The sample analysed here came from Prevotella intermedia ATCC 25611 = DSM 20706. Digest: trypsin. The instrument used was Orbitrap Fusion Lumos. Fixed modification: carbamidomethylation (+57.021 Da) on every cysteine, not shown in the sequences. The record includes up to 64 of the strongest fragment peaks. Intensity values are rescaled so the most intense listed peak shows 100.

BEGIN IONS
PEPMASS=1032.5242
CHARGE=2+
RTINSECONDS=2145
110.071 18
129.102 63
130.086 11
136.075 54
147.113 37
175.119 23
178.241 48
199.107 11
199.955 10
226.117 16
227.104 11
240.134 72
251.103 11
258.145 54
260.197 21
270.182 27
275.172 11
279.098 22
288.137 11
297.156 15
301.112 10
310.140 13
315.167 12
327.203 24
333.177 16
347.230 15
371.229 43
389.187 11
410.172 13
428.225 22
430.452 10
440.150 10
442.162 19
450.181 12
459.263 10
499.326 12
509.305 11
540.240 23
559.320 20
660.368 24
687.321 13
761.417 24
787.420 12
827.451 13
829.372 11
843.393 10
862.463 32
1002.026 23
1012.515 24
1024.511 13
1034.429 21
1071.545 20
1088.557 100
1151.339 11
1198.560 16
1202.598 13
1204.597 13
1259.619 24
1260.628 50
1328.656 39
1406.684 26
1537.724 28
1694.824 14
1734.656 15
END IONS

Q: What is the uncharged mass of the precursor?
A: By the relation M = (m/z − 1.00728) × 2, M is 2063.034 Da.

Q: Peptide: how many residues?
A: Residue count: 20.

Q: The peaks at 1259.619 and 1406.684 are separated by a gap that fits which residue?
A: Measured gap 147.065 versus residue mass 147.068: a match to phenylalanine (F).

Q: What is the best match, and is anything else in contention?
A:
- EKIGVMFGNPETTTGGNALK, probability 0.99

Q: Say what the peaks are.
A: y1-H2O (129.10), y1-NH3 (130.09), y1 (147.11), b2-H2O (240.13), b2 (258.15), y2 (260.20), int(IGV) (270.18), int(GVM) (288.14), b3 (371.23), int(MFGN) (450.18), b5-H2O (509.31), y6 (559.32), y7 (660.37), y8 (761.42), b7-H2O (787.42), y11 (1088.56), b11 (1202.60), y13 (1259.62), y14 (1406.68), y15 (1537.72)

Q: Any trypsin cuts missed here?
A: 1, namely after K2.

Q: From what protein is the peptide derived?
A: Protein RecA (recA, A0A1P8JJU7), residues 204 to 223.